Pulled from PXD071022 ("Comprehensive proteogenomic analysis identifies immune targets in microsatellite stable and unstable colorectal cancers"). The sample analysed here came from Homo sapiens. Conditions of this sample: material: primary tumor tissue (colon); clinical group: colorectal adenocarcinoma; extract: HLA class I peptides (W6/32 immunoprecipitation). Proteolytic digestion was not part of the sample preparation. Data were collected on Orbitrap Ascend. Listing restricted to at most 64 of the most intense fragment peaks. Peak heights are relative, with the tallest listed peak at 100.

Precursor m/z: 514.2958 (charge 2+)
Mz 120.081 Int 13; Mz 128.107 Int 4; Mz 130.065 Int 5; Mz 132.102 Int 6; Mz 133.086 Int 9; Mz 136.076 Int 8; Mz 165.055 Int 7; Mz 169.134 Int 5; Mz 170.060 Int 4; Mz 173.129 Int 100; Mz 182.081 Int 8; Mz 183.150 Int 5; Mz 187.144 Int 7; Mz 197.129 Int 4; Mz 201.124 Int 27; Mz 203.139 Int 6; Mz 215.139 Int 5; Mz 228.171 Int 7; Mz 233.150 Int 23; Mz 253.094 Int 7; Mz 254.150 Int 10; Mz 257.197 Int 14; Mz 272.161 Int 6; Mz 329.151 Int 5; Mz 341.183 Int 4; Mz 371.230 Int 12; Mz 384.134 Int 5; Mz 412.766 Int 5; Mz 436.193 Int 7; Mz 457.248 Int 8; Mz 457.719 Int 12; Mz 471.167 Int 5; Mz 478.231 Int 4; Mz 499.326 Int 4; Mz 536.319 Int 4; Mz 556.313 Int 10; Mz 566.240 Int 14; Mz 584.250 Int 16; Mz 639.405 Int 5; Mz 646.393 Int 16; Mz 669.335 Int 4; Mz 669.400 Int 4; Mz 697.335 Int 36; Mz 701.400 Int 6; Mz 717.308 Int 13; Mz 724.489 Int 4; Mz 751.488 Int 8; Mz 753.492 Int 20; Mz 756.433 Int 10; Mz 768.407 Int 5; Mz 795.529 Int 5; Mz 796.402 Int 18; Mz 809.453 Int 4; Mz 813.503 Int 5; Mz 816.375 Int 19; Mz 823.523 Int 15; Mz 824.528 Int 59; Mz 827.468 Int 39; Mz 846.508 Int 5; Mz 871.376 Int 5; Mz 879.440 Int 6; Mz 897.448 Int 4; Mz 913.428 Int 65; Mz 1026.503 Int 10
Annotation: [(182.081, "y1 +Y"), (329.151, "y2 +F"), (457.248, "y3 +K"), (556.313, "y4 +V"), (669.400, "y5 +L"), (756.433, "y6 +S"), (827.468, "y7 +A"), (201.124, "b2 +SI"), (272.161, "b3 +A"), (846.508, "b8"), (809.453, "y7-18"), (254.150, "b3-18"), (341.183, "b4-18"), (173.129, "a2"), (371.230, "internal-ASLV"), (120.081, "imm. F"), (136.076, "imm. Y")]
Best hit: SIASLVKFY
Probability correct: 99%
Other possibilities: none
Mods: none
Precursor error: +2.0 ppm
Intensity explained: 35%
Bonds covered: 7 of 8
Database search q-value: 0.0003
Probable co-eluting peptide: DHMSLIVTI [z=2] - y1 132.102, y2 233.150, b2 253.094, b3 384.134, b4 471.167, b5 584.250, b6 697.335, b7 796.402, b8 897.448